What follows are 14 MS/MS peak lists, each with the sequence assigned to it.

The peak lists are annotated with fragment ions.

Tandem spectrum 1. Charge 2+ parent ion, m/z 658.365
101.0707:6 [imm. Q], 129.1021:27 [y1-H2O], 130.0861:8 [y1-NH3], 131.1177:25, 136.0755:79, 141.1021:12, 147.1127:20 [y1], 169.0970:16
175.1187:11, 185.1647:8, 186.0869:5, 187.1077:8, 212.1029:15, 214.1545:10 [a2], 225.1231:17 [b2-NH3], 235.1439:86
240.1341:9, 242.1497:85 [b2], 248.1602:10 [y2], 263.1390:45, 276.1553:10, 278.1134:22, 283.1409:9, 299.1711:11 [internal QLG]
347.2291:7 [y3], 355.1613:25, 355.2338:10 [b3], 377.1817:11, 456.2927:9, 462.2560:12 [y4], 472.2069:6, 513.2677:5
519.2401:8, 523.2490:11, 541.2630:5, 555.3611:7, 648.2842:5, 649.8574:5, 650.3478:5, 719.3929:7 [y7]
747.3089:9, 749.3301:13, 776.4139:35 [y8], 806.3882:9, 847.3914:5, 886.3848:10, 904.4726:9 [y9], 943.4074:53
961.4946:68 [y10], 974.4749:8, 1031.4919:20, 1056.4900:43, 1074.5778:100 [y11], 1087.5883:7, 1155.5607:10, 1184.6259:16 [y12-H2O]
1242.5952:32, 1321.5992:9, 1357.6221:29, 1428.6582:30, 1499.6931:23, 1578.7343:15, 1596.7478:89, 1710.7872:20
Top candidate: IQLGQGSAVDVTK
ID confidence: 99%
Intensity explained: 34%

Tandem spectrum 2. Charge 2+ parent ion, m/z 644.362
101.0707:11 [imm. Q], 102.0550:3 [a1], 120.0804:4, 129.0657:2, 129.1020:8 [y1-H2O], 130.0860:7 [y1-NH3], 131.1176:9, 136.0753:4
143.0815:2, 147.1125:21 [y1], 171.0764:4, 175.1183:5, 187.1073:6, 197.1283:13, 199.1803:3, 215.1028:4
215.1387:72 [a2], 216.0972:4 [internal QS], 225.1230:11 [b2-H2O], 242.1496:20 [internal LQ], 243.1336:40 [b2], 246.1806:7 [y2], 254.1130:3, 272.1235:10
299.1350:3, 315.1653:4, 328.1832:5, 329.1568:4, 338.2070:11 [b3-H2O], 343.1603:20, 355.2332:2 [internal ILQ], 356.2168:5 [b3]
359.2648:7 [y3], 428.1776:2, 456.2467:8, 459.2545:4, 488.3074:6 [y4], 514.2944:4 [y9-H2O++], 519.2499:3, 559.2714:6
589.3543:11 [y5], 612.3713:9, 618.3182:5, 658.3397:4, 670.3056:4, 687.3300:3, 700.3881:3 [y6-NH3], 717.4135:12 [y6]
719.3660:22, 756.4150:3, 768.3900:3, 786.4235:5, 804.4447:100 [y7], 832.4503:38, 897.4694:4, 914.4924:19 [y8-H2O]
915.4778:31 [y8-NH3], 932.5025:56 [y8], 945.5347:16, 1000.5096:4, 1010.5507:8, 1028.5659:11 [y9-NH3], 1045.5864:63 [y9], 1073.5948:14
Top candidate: EILQSQTELVK
ID confidence: 99%
Intensity explained: 67%

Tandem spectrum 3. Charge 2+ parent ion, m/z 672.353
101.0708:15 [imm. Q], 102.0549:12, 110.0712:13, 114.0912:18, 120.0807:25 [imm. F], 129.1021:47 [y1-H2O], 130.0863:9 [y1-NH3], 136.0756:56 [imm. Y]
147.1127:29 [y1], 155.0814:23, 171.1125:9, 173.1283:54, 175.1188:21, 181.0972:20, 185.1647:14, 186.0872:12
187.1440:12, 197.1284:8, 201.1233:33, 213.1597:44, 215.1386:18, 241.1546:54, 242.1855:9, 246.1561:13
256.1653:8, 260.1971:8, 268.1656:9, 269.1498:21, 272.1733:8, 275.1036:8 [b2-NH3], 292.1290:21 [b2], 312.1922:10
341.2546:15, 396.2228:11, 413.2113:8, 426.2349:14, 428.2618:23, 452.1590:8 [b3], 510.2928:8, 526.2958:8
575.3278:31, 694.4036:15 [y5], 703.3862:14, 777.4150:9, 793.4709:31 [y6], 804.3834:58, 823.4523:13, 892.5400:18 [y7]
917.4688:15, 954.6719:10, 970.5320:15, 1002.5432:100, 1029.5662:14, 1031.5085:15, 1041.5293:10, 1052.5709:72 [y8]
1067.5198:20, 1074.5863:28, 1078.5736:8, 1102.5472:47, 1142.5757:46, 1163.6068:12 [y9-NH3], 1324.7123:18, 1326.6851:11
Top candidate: YQC[+57.0215]VVFRPFK
ID confidence: 99%
Intensity explained: 26%

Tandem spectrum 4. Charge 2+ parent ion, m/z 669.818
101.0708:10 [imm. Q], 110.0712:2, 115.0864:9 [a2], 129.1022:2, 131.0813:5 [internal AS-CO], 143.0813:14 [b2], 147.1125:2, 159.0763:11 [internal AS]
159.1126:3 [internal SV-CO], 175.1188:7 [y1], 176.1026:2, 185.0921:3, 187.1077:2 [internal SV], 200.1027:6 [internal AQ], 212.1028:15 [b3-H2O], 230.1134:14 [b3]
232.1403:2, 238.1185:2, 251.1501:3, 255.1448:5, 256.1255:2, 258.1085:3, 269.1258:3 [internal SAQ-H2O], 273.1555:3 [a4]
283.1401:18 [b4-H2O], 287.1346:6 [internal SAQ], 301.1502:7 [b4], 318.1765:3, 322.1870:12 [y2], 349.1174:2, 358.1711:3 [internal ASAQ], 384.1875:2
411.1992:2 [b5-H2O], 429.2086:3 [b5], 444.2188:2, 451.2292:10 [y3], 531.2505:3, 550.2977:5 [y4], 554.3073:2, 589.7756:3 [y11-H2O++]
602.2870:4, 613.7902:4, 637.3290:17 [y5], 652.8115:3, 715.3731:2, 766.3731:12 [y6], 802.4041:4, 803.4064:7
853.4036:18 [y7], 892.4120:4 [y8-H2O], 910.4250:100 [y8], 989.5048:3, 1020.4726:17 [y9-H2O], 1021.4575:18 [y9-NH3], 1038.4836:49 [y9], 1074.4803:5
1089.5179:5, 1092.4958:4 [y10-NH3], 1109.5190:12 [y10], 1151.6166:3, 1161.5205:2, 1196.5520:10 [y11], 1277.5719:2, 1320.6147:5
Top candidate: AASAQGSESVEFR
ID confidence: 99%
Intensity explained: 83%

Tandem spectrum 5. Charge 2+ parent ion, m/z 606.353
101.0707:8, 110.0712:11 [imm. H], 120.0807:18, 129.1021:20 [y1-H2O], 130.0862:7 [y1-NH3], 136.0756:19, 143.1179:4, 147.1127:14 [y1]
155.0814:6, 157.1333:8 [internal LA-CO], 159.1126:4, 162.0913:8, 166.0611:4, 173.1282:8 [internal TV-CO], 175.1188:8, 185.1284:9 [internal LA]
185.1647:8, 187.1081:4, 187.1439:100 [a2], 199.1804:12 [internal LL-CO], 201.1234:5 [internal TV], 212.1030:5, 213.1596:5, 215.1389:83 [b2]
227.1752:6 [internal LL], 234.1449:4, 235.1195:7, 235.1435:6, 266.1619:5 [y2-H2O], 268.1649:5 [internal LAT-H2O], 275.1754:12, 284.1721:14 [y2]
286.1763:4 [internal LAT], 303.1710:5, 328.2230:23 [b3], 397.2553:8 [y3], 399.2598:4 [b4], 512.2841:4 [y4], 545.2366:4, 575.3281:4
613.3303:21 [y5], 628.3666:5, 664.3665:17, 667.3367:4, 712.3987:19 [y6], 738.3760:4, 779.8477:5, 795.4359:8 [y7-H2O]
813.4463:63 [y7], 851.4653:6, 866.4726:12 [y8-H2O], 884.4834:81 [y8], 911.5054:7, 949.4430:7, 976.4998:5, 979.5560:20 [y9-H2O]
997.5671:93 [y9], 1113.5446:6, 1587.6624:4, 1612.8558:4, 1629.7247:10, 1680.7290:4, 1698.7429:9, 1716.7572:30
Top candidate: TLLATVTDLHK
ID confidence: 99%
Intensity explained: 71%

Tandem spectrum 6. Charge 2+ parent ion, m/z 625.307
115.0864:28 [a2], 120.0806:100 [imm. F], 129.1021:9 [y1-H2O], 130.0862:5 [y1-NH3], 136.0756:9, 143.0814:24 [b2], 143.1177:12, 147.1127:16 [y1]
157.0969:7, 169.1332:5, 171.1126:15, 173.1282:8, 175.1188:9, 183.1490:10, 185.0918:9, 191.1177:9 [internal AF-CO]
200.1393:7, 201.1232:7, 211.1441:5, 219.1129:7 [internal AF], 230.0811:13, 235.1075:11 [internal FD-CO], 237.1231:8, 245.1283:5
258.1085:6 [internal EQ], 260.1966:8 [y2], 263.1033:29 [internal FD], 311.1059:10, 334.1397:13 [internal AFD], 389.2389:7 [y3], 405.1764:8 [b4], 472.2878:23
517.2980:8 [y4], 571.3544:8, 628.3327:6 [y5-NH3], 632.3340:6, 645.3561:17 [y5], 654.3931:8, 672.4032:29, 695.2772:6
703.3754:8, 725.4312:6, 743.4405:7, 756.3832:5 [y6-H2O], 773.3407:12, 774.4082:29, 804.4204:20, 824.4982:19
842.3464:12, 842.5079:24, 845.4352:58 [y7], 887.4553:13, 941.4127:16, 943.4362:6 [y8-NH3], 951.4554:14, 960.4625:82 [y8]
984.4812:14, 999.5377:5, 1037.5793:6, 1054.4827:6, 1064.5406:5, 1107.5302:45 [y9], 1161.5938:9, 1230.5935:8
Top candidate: AAFDAEQQELK
ID confidence: 99%
Intensity explained: 53%

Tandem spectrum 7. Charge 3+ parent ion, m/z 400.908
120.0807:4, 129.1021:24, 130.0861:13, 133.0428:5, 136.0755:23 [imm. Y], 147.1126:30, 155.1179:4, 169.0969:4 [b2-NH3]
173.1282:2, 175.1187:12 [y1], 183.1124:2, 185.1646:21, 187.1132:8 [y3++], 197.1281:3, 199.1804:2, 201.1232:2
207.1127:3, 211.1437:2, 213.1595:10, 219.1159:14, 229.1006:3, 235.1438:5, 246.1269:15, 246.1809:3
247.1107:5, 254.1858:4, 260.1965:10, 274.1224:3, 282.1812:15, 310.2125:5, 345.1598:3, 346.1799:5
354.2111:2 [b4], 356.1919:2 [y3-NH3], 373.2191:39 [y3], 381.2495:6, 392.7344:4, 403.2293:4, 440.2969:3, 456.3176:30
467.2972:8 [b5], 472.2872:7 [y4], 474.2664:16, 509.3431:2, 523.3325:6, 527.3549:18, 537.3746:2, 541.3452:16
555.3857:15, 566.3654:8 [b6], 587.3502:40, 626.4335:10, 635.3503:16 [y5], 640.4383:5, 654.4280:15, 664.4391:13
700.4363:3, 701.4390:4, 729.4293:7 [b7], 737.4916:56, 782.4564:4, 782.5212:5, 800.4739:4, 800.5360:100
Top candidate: GKPAIVYVPTR
ID confidence: 99%
Intensity explained: 19%

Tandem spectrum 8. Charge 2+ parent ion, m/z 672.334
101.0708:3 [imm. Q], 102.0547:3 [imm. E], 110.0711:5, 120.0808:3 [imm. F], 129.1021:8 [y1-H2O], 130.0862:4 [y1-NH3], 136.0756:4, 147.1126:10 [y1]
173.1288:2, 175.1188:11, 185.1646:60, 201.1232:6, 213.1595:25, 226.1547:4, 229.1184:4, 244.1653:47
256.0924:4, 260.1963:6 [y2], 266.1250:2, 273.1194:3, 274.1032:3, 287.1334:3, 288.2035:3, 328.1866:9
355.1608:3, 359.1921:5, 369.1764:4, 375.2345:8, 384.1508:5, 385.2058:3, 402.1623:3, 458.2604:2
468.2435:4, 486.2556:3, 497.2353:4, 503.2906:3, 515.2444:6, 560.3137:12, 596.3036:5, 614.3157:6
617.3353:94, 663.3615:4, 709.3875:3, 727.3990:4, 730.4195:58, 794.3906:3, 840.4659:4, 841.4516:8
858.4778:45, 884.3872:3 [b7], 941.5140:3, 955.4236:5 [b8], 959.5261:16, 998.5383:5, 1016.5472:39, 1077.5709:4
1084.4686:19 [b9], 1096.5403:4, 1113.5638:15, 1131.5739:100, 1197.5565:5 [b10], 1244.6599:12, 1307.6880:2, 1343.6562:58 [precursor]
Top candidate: [-17.0265]-QRFPNEEAEIK
ID confidence: 90%
Intensity explained: 15%

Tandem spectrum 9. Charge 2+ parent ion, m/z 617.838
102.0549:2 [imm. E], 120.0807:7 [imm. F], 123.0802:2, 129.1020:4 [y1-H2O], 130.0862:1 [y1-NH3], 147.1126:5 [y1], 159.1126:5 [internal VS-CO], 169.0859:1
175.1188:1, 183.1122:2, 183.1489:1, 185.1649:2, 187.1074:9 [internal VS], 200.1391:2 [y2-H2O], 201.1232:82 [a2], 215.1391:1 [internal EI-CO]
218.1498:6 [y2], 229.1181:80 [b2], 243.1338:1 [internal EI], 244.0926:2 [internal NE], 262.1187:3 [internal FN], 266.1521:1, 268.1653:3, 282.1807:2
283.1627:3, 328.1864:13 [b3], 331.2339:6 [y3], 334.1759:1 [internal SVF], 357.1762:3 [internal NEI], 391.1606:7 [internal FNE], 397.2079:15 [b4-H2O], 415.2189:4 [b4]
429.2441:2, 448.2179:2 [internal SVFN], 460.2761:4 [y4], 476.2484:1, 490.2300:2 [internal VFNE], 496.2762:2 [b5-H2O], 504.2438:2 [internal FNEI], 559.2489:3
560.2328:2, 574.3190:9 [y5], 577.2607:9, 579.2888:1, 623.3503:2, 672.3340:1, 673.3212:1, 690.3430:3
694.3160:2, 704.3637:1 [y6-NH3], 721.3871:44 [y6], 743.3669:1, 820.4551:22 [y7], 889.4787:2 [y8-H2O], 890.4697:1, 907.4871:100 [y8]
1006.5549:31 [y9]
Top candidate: DLVSVFNEIAK
ID confidence: 99%
Intensity explained: 91%

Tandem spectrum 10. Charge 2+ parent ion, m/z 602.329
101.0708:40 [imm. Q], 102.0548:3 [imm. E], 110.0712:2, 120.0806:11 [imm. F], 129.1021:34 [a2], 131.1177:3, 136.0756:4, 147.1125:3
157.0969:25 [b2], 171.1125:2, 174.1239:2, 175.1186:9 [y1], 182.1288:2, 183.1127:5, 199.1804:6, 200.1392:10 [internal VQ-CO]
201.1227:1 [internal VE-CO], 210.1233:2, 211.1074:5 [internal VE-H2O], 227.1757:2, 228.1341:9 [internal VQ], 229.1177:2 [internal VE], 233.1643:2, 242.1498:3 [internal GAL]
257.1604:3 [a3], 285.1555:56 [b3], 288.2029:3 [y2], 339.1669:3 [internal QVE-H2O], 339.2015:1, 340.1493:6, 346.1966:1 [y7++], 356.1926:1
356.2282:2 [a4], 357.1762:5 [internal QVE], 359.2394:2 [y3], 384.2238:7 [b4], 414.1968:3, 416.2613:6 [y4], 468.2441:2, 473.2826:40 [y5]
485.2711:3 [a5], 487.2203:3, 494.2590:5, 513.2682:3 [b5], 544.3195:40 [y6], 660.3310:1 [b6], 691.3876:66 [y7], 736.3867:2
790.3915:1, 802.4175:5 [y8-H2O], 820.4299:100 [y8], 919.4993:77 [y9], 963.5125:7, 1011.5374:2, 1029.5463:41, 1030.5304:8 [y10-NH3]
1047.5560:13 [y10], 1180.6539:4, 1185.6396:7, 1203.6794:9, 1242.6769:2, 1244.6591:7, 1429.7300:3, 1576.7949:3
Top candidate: GVQVEFAGGALR
ID confidence: 99%
Intensity explained: 80%

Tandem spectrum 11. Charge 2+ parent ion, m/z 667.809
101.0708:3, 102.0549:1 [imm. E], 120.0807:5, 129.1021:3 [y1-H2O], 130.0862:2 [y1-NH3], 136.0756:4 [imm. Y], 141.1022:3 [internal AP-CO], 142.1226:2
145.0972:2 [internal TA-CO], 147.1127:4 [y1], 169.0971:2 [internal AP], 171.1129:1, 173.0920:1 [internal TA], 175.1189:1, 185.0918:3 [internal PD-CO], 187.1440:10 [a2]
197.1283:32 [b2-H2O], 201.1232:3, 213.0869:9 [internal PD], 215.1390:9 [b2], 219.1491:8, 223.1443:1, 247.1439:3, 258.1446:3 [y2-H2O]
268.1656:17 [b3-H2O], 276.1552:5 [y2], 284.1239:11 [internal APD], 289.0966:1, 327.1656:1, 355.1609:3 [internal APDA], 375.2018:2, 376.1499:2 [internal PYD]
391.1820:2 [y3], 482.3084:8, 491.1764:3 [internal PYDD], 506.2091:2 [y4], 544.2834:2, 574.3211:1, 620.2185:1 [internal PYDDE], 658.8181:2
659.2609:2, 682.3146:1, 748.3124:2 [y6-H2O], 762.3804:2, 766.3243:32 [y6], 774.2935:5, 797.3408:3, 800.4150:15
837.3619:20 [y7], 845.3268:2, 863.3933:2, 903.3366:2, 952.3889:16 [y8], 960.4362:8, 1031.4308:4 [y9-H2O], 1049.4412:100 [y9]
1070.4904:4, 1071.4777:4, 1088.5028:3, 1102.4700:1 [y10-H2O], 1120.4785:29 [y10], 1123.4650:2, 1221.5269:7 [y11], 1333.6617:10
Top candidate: ITAPDAPYDDEK
ID confidence: 99%
Intensity explained: 76%

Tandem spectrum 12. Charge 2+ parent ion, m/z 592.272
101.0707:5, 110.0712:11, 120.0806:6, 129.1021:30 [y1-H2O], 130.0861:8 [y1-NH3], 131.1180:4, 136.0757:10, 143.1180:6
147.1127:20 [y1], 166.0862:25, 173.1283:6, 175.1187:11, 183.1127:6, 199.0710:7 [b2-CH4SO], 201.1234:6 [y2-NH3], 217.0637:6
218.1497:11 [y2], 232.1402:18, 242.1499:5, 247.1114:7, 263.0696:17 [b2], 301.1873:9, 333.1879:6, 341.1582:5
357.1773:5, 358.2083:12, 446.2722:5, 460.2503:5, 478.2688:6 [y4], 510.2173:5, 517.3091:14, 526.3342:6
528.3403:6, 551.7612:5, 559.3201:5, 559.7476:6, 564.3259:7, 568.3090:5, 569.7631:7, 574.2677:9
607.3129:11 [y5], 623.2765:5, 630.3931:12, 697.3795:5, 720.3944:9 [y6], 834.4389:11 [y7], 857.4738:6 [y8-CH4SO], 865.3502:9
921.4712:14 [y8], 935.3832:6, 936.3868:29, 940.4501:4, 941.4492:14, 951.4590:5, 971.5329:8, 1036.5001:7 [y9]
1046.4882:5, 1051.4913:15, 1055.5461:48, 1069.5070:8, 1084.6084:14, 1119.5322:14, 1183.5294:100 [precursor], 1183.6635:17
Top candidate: M[+15.9949]DSNLEM[+15.9949]IAK
ID confidence: 99%
Intensity explained: 36%

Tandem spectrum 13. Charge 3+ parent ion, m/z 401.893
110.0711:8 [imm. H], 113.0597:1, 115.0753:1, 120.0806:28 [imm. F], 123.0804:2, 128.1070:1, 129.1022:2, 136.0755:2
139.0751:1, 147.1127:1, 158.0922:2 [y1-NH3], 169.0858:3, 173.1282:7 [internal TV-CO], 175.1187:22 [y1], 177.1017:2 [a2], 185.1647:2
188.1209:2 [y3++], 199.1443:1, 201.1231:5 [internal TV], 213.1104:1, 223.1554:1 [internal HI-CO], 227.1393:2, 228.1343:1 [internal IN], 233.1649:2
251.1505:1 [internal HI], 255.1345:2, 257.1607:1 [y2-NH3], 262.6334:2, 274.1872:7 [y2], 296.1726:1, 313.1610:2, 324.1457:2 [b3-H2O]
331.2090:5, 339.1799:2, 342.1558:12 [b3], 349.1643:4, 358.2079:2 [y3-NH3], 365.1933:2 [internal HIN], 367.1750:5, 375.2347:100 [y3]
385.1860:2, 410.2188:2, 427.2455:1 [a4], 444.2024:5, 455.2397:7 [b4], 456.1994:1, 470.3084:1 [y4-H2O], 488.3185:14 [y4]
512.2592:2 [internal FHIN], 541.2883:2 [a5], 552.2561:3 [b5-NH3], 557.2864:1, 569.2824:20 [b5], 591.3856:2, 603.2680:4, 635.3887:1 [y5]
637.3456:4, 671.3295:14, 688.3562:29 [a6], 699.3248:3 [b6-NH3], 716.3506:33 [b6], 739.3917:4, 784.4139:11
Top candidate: GFHINFITVR
ID confidence: 99%
Intensity explained: 77%

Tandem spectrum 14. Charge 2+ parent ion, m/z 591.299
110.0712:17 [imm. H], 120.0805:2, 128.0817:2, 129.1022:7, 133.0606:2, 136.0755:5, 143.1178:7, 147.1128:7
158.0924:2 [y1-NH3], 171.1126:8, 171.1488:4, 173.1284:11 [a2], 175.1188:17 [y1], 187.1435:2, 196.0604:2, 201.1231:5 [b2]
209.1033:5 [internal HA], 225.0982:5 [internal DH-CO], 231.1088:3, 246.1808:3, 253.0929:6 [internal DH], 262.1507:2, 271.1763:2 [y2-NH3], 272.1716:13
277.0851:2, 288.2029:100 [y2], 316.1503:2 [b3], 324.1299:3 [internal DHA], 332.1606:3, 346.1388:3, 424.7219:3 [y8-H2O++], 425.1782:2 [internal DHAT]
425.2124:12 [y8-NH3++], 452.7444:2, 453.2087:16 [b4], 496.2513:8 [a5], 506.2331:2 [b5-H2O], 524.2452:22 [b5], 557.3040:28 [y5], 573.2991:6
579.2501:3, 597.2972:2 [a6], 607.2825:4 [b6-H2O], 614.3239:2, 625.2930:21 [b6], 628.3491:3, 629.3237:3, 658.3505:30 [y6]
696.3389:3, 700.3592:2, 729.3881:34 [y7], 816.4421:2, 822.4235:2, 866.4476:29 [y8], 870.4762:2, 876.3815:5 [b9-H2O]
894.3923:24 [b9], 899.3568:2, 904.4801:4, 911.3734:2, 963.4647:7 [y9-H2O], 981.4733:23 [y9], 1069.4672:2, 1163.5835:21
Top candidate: SLDHATPGDIR
ID confidence: 99%
Intensity explained: 77%

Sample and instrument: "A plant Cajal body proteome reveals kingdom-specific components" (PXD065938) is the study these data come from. The sample under study is from Nicotiana benthamiana. Digestion protease: trypsin. The peak lists were processed by MaxQuant, which moves fragments of known charge to their 1+ m/z.